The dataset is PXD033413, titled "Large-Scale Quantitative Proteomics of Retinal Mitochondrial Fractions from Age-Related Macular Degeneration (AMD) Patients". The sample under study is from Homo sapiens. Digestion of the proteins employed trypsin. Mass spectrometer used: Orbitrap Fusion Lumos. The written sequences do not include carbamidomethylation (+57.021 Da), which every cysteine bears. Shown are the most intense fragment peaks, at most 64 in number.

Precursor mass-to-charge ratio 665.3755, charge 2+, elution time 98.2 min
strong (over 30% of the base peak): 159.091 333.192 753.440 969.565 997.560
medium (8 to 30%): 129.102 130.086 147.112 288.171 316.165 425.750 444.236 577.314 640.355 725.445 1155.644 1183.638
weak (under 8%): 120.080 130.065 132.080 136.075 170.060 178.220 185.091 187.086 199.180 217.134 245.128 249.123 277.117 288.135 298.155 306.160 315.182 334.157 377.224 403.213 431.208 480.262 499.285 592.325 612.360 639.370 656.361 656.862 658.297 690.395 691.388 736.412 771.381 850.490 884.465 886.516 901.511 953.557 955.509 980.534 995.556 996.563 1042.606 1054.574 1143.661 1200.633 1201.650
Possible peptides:
#1 WTRPVLPFWK (99%)
Precursor error: -2.2 ppm
Explained intensity: 88%
Observed mass: 1328.736 Da
Stretches of unproven order: P4-V5
Explained peaks:
  120.080 imm F
  129.102 y(1)-H2O
  130.086 y(1)-NH3
  147.112 y(1)
  159.091 imm W
  217.134 internal PF-CO
  245.128 internal PF
  288.135 b(2)
  306.160 internal FW-CO
  315.182 y(2)-H2O
  316.165 y(2)-NH3
  333.192 y(2)
  334.157 internal FW
  377.224 b(6)++
  425.750 b(7)++
  431.208 internal PFW
  444.236 b(3)
  480.262 y(3)
  499.285 b(8)++
  577.314 y(4)
  592.325 b(9)++
  612.360 a(5)
  640.355 b(5)
  656.862 prec-NH3++
  690.395 y(5)
  725.445 a(6)
  736.412 b(6)-NH3
  753.440 b(6)
  850.490 b(7)
  886.516 y(7)
  969.565 a(8)
  980.534 b(8)-NH3
  997.560 b(8)
  1042.606 y(8)
  1143.661 y(9)
  1155.644 a(9)
  1183.638 b(9)